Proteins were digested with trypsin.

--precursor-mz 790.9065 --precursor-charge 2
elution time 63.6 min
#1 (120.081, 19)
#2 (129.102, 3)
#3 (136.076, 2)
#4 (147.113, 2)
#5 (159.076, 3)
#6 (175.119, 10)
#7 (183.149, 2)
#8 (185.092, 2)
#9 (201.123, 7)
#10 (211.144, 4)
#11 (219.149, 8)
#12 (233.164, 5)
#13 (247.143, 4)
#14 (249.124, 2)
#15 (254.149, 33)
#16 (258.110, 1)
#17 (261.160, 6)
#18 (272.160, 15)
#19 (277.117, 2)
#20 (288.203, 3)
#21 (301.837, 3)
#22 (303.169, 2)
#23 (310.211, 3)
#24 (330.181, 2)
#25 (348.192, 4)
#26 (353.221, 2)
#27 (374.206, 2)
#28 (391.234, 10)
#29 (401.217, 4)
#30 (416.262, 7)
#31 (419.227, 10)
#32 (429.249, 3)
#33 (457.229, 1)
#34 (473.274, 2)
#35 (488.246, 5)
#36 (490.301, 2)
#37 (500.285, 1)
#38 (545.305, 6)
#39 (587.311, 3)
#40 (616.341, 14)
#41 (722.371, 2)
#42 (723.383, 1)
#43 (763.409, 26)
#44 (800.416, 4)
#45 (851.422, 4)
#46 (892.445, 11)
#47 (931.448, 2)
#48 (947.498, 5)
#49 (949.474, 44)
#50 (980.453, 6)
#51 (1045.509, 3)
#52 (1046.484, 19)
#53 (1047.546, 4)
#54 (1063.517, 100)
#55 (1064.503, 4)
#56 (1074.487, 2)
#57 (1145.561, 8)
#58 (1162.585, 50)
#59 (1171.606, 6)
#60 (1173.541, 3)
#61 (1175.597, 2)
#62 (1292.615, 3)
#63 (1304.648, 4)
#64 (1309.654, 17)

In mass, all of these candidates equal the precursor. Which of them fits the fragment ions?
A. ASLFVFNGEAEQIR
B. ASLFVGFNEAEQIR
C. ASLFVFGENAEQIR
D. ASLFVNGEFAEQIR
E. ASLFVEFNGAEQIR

D, i.e. ASLFVNGEFAEQIR. Series b and y, matched ions: 11 for A, 11 for B, 12 for C, 14 for D and 11 for E.

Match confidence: 0.99
Ions assigned: imm(F) (120.081), b2 (159.076), y1 (175.119), int. SL (201.123), int. FV-CO (219.149), int. LF-CO (233.164), int. FV (247.143), int. EF-CO (249.124), b3-H2O (254.149), int. EQ (258.110), int. LF (261.160), b3 (272.160), int. EF (277.117), y2 (288.203), int. SLF-H2O (330.181), int. SLF (348.192), a4 (391.234), b4-H2O (401.217), y3 (416.262), b4 (419.227), b5-H2O (500.285), y4 (545.305), y5 (616.341), y6 (763.409), y7 (892.445), y8 (949.474), y9-H2O (1045.509), y9-NH3 (1046.484), y9 (1063.517), y10-NH3 (1145.561), y10 (1162.585), y11 (1309.654)